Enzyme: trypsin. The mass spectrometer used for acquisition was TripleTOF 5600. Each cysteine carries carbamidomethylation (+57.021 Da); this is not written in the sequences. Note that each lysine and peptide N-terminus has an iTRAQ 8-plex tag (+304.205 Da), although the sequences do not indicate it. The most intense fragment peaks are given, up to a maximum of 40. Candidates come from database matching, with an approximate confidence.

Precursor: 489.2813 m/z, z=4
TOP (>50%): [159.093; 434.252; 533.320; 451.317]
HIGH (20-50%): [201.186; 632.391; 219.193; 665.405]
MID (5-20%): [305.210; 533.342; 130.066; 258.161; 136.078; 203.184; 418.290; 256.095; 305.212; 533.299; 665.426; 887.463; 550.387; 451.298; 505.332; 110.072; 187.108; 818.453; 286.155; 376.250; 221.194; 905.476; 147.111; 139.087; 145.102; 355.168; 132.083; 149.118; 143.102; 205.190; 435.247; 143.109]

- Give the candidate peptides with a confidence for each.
  EVVADSVWVDVK (99%)

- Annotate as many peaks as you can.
  159.093 is imm. W, 187.108 is int(SV), 258.161 is int(VW-CO), 286.155 is int(VW), 305.210 is tag ion, 434.252 is b1, 451.317 is y1, 505.332 is a2, 533.320 is b2, 550.387 is y2, 632.391 is b3, 665.405 is y3, 818.453 is b5, 887.463 is b6-H2O, 905.476 is b6

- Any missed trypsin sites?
  None were missed.

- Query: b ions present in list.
  b1, b2, b3, b5 and b6.